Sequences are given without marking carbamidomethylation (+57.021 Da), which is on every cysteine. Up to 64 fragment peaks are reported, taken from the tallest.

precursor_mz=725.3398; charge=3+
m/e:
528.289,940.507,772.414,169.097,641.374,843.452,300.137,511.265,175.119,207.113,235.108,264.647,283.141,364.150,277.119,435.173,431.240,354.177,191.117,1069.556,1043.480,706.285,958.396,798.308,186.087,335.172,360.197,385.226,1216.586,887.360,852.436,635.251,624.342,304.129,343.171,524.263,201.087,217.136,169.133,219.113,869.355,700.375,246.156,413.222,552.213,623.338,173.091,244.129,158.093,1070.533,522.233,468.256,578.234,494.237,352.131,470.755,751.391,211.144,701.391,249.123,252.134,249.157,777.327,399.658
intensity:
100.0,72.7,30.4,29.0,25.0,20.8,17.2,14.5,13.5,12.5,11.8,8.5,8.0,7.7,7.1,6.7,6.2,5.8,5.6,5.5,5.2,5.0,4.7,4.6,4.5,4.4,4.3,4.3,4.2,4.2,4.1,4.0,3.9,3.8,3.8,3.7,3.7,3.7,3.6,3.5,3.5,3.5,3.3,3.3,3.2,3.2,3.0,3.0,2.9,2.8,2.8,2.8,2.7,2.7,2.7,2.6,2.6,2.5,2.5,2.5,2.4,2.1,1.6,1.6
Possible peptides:
* YAEMGYTAAFEPAMLPANAR: very high, 99%
Mods: none; Calculated monoisotopic mass: 2172.9972 Da; Share of listed intensity explained: 85%; Bond coverage: 15 of 19; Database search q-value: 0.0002; Protein match: Formylmethanofuran dehydrogenase, subunit A (SAMN04488557_3754, A0A1I7NVB7); Location: 107-126; Observed mass: 2172.998 Da
Peak assignments: 175.119 y1, 246.156 y2, 360.197 y3, 431.240 y4, 528.289 y5, 264.647 y5++, 641.374 y6, 772.414 y7, 843.452 y8, 940.507 y9, 470.755 y9++, 1069.556 y10, 235.108 b2, 364.150 b3, 552.213 b5, 887.360 b8, 958.396 b9, 158.093 y1-NH3, 343.171 y3-NH3, 413.222 y4-H2O, 511.265 y5-NH3, 624.342 y6-NH3, 798.308 b7-H2O, 869.355 b8-H2O, 207.113 a2, 169.097 internal PA, 173.091 internal TA, 186.087 internal AN, 191.117 internal AF-CO, 201.087 internal AE, 211.144 internal LP, 219.113 internal AF, 244.129 internal TAA, 249.123 internal FE-CO, 277.119 internal FE, 283.141 internal PAN, 300.137 internal PAM, 352.131 internal MGY, 354.177 internal PANA

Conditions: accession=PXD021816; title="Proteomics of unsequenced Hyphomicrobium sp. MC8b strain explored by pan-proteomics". Organism: Hyphomicrobium sp. MC8b. The sample: strain: MC8b; material: cells; medium: mineral minimal medium; time: exponential phase; genome: PRJEB40967. Proteins were subjected to digestion with trypsin. Instrument for these spectra: Q Exactive HF.